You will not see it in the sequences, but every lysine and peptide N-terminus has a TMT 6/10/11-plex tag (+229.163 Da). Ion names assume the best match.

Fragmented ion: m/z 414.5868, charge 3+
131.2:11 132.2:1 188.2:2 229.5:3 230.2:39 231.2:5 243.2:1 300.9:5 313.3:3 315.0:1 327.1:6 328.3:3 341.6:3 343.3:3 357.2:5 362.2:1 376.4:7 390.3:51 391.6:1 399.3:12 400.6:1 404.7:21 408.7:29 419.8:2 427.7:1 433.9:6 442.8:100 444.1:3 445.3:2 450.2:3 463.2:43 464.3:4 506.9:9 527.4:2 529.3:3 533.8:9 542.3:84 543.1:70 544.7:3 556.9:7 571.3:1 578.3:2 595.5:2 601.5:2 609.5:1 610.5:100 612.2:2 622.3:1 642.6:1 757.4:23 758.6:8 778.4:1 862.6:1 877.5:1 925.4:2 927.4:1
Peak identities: 376.4 [y1 +K]; 463.2 [y2 +S]; 300.9 [y3++ +D(na)]; 357.2 [y4++ +I]; 450.2 [y6++ +VS]; 343.3 [b1 +L]; 529.3 [b3 +VS]; 390.3 [b5++ +ID(na)]; 433.9 [b6++ +S]; 408.7 [precursor-H2O+++]; 464.3 [y2 M+1]
Best hit: LVSIDSK with a sodium ion in place of a proton (+21.982 Da); the site is not settled
ID confidence: 90%

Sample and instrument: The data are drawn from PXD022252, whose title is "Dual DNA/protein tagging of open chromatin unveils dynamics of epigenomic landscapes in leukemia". In terms of species, the sample is from Homo sapiens. Conditions of this sample: material: nuclear lysate; extract: streptavidin enrichment of biotin-tagged chromatin proteins. Proteolytic enzyme: trypsin. Tandem mass spectra were obtained on LTQ Orbitrap by means of CID fragmentation. Fragments were measured at unit resolution, so match them within 0.5 m/z.